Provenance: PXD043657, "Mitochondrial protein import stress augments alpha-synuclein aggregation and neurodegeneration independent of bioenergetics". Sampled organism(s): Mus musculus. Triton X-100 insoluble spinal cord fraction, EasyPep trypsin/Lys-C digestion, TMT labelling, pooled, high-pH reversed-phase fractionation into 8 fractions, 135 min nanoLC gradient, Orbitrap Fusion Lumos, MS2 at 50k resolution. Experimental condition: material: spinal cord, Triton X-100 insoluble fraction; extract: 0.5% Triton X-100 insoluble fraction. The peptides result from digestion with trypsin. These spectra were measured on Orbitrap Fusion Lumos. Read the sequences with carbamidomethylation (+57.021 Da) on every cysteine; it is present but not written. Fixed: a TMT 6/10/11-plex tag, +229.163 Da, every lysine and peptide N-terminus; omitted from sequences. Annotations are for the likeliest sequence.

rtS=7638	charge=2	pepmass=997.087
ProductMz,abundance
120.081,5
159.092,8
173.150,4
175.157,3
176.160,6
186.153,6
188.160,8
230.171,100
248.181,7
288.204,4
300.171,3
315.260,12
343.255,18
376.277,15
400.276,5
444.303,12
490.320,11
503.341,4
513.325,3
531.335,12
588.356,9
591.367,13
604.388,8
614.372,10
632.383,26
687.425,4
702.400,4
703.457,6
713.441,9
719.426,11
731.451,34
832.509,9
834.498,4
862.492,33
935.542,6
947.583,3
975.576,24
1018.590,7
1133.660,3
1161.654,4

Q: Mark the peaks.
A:
376.277,y1 +K
490.320,y2 +N
591.367,y3 +T
719.426,y4 +Q
832.509,y5 +L
1018.590,y6 +W
343.255,b1 +L
444.303,b2 +T
531.335,b3 +S
632.383,b4 +T
731.451,b5 +V
862.492,b6 +M
975.576,b7 +L
1161.654,b8 +W
702.400,y4-NH3
513.325,b3-H2O
614.372,b4-H2O
713.441,b5-H2O
315.260,a1
503.341,a3
604.388,a4
703.457,a5
834.498,a6
947.583,a7
1133.660,a8
300.171,LW internal
159.092,imm. W
230.171,whole tag

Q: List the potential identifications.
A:
- LTSTVMLWLQTNK - confident

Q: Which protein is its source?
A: F-actin-capping protein subunit beta (Capzb, P47757), residues 169 to 181.

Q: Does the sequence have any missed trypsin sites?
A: There are none.

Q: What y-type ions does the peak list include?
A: y1, y2, y3, y4, y5 and y6.

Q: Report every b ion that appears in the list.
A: b1, b2, b3, b4, b5, b6, b7 and b8.